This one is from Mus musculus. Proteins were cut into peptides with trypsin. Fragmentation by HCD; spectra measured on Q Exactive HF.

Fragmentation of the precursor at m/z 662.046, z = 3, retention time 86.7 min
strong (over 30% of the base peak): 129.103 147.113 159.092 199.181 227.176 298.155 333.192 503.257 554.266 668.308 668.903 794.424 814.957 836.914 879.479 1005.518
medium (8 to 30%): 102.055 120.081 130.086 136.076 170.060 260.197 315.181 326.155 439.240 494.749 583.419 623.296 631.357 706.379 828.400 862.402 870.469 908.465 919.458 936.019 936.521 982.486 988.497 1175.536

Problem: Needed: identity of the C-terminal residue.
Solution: Lysine, K.

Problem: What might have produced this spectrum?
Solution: LLEYEPRSGEQVPLLLK
Probability correct: 99%
Next best: -

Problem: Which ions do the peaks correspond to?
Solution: 102.055 imm(E); 129.103 y1-18; 130.086 y1-17; 136.076 imm(Y); 147.113 y1; 199.181 a2; 227.176 b2; 260.197 y2; 583.419 y5; 668.903 y12^2+; 814.957 y14^2+; 870.469 y15-18^2+; 879.479 y15^2+; 936.019 y16^2+; 936.521 y16^2+ iso1

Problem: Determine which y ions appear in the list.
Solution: y1, y2, y5, y12, y14, y15 and y16.

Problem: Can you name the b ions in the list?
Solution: b2.